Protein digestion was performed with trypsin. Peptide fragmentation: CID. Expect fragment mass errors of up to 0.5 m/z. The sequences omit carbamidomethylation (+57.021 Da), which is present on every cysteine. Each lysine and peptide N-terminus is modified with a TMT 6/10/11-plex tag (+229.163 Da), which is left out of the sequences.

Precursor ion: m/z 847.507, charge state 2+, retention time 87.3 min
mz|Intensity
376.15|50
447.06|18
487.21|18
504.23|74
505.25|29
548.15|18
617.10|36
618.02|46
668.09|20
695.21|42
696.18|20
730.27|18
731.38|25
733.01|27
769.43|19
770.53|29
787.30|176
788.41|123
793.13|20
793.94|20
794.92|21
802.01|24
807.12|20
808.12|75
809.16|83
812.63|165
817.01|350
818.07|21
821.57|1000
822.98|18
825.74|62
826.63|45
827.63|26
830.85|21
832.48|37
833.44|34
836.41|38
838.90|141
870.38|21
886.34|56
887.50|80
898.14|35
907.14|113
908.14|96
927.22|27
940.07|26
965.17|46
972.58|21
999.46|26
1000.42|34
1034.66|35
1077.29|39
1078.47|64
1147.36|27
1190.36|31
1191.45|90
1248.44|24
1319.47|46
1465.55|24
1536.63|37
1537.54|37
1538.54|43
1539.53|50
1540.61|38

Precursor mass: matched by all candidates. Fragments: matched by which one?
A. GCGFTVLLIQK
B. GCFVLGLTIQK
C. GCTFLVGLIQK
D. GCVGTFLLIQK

C; GCTFLVGLIQK. Ion types: b and y; matched: 7 for A, 6 for B, 14 for C and 7 for D.

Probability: 0.99
Peak identities:
ion	m/z
y1	376.15
b2	447.06
y2	504.23
y2 isotope	505.25
b3	548.15
y3	617.10
b4	695.21
b4 isotope	696.18
y4	730.27
y5	787.30
b5	808.12
y6	886.34
b6	907.14
y7	999.46
b8	1077.29
b9	1190.36